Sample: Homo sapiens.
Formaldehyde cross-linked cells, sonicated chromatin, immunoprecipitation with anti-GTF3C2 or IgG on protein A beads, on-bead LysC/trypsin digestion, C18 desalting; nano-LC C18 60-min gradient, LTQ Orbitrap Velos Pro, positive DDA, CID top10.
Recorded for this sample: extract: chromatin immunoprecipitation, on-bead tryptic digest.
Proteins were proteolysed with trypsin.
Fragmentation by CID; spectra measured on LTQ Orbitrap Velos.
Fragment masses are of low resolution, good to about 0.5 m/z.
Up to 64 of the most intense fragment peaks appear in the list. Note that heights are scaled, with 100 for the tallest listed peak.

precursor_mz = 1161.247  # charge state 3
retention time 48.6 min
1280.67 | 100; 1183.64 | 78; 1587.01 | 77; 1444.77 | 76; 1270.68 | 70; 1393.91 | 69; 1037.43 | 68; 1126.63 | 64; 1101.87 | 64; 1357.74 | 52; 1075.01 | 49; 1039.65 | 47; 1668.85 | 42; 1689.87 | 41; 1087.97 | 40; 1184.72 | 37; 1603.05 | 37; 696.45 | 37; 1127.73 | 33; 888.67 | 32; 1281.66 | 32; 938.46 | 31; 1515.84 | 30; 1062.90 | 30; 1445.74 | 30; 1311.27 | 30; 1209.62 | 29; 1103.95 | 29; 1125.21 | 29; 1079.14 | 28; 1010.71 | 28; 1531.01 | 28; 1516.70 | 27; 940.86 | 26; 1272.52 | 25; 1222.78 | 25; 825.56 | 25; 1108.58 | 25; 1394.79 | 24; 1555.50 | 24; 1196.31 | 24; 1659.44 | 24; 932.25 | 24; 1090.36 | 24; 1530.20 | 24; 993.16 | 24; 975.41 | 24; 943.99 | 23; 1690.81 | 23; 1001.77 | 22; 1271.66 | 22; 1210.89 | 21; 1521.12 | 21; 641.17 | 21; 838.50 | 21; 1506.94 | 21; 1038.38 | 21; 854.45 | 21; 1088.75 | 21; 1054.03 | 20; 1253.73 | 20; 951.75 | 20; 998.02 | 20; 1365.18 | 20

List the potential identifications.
{"ATPSRPGEAAVTAAPASASVSSASSSGSTLEC(+57.02)ILYK": "99%"}

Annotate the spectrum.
[(641.17, "b14++"), (696.45, "y5"), (825.56, "y6"), (838.50, "b19-H2O++"), (940.86, "b21++"), (1010.71, "b23-H2O++"), (1039.65, "y8"), (1062.90, "b24++"), (1101.87, "y22++"), (1103.95, "y34+++"), (1108.58, "y9-H2O"), (1126.63, "y9"), (1127.73, "y9 13C"), (1183.64, "y10"), (1184.72, "y10 13C"), (1209.62, "b13"), (1253.73, "y11-NH3"), (1270.68, "y11"), (1271.66, "y11 13C"), (1272.52, "b29++ or y26++"), (1280.67, "b14"), (1281.66, "b14 13C"), (1357.74, "y12"), (1393.91, "b31++"), (1444.77, "y13"), (1445.74, "y13 13C"), (1515.84, "y14"), (1516.70, "y14 13C"), (1530.20, "b33++"), (1587.01, "b34++"), (1659.44, "b35-H2O++"), (1689.87, "y16"), (1690.81, "y16 13C")]

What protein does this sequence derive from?
Progesterone receptor (PGR, P06401), residues 429 to 464.

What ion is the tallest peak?
m/z 1280.67: b14, the first 14 residues (ATPSRPGEAAVTAA), charge 1+.

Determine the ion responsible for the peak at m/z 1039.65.
That's y8 at m/z 1039.65, in other words the last 8 residues (TLECILYK), charge 1+.

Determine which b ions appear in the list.
b13, b14, b21, b24, b31, b33 and b34.